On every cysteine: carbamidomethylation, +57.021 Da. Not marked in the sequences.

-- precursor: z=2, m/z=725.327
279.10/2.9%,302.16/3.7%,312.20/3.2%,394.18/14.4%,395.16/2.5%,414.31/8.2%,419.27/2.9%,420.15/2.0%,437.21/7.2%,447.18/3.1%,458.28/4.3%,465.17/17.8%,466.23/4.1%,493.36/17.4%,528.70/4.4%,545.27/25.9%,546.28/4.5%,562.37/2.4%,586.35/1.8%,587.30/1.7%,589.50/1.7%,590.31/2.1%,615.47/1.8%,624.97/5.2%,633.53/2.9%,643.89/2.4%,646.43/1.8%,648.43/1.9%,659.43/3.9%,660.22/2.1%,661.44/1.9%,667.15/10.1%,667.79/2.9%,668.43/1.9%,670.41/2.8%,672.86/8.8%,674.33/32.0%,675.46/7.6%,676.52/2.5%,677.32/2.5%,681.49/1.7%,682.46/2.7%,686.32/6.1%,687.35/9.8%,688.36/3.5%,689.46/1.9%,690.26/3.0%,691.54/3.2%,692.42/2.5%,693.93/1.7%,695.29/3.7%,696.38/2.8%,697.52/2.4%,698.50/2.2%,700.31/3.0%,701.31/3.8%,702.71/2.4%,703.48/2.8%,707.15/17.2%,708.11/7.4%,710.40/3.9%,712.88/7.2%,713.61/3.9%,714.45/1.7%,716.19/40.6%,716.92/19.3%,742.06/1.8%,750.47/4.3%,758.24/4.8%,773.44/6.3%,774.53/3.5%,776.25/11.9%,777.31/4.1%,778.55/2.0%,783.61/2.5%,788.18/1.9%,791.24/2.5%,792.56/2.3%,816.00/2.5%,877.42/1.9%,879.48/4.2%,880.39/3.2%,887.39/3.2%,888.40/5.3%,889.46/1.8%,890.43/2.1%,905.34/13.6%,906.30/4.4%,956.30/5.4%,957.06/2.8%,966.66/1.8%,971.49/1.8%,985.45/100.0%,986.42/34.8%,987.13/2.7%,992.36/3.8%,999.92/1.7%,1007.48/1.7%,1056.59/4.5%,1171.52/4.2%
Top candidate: YDDAPDVEPTTAR
Confidence: 0.99
Mods: none | Chemical formula: C61H92N16O25 | Calculated mass: 1448.6420 Da | Intensity explained: 59%
Annotated peaks: 279.10: b2, 394.18: b3, 395.16: b3 13C, 437.21: a4, 447.18: b4-H2O, 465.17: b4, 466.23: b4 13C, 493.36: y9++, 545.27: y5, 546.28: y5 13C, 674.33: y6, 675.46: y6 13C, 677.32: b6, 716.19: precursor-H2O++, 758.24: b7-H2O, 773.44: y7, 774.53: y7 13C, 776.25: b7, 777.31: b7 13C, 887.39: b8-H2O, 888.40: y8, 889.46: y8 13C, 905.34: b8, 906.30: b8 13C, 985.45: y9, 986.42: y9 13C, 1056.59: y10, 1171.52: y11

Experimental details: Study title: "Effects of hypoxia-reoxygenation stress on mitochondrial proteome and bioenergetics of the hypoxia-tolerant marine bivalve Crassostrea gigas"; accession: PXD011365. Source organism: Magallana gigas. Sample conditions: material: gill mitochondria; extract: phosphoprotein-enriched mitochondrial proteins. Digestion of the proteins employed trypsin. Fragments were measured at unit resolution, so match them within 0.5 m/z.